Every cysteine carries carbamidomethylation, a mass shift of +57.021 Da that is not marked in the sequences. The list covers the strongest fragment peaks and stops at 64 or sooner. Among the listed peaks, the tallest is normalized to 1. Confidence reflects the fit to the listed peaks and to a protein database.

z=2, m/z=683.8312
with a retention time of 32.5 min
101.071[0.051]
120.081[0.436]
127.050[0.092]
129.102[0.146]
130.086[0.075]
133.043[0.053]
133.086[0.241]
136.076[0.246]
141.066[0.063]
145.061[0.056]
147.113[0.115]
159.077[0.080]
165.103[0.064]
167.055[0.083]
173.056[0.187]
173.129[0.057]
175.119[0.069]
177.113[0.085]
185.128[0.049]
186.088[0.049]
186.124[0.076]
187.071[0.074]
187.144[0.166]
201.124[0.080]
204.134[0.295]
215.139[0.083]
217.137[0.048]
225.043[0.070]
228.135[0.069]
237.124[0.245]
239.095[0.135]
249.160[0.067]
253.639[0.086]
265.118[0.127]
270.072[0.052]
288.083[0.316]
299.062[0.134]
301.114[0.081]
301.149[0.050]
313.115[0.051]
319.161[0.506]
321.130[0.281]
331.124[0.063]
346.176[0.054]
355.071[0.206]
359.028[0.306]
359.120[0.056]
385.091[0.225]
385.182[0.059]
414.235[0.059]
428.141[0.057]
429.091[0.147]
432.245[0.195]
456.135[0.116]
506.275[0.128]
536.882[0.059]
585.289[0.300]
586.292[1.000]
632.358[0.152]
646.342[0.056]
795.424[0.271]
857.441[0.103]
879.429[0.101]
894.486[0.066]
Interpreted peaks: [(147.113, "y1"), (204.134, "y2"), (319.161, "y3"), (432.245, "y4"), (632.358, "y6"), (795.424, "y7"), (894.486, "y8"), (173.056, "b2"), (288.083, "b3"), (359.120, "b4"), (129.102, "y1-H2O"), (130.086, "y1-NH3"), (186.124, "y2-H2O"), (301.149, "y3-H2O"), (414.235, "y4-H2O"), (270.072, "b3-H2O"), (456.135, "b5-NH3"), (145.061, "a2"), (331.124, "a4"), (301.114, "DAN internal"), (136.076, "imm(Y)")]
Likeliest peptide: GDDANVYSIIDGK, highly likely, 90%
Modified residues: none | Elemental formula: C58H91N15O23 | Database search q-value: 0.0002 | Protein: Uncharacterized protein isoform X1 (LOC106575662, A0A1S3MX36) | Location: 269-281 | Neutral mass: 1365.648 Da

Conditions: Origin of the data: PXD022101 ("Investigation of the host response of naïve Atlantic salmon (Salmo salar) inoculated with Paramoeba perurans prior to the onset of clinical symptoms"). The biological source of the sample is Salmo salar. Recorded for this sample: material: blood serum. Proteolysis was carried out with trypsin. MS instrument: Q Exactive | fragmentation: HCD.